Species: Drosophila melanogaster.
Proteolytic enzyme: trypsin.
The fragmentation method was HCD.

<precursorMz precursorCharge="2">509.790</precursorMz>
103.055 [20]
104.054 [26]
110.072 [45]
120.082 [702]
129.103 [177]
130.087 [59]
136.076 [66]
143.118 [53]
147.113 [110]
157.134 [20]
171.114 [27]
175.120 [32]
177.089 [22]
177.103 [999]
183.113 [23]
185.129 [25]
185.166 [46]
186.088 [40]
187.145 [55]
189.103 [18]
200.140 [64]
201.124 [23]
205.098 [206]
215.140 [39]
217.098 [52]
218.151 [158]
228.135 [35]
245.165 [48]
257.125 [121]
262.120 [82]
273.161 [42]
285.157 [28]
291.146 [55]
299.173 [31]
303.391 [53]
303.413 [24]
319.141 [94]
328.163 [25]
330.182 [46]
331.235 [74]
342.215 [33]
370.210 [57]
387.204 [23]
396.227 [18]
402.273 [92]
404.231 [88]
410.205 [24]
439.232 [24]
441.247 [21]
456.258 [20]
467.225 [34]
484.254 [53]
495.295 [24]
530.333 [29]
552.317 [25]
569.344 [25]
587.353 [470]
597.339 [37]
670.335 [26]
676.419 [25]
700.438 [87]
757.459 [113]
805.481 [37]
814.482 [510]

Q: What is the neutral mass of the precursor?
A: The calculation (m/z − 1.00728) × 2 returns 1017.565 Da.

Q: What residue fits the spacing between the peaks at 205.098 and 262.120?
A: Gap: 57.022 | Match: glycine (G) | Residue mass: 57.021

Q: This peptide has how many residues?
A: Residues: 11.

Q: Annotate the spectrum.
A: 147.113 = y1 +K | 218.151 = y2 +A | 331.235 = y3 +I | 402.273 = y4 +A | 530.333 = y5 +Q | 587.353 = y6 +G | 700.438 = y7 +I | 757.459 = y8 +G | 814.482 = y9 +G | 205.098 = b2 +GF | 262.120 = b3 +G | 319.141 = b4 +G | 129.103 = y1-H2O | 130.087 = y1-NH3 | 200.140 = y2-H2O | 201.124 = y2-NH3 | 670.335 = b8-H2O | 177.103 = a2 | 291.146 = a4 | 143.118 = internal-GI-CO | 157.134 = internal-AI-CO | 171.114 = internal-GI | 185.129 = internal-AI | 186.088 = internal-GQ | 228.135 = internal-GGI | 257.125 = internal-GQA | 285.157 = internal-GGIG | 299.173 = internal-IGQ | 370.210 = internal-IGQA | 120.082 = Imm-F

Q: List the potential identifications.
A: GFGGIGQAIAK
Confidence in the match: 0.99

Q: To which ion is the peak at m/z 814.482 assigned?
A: For m/z 814.482, the assignment is y9: the last 9 residues (GGIGQAIAK), charge 1+.

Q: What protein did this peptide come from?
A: Glyoxylate reductase/hydroxypyruvate reductase (CG9331-RA, C6TP73), residues 203 to 213; it is shared, with other genes numbering 1.

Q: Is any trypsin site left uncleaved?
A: Count: 0.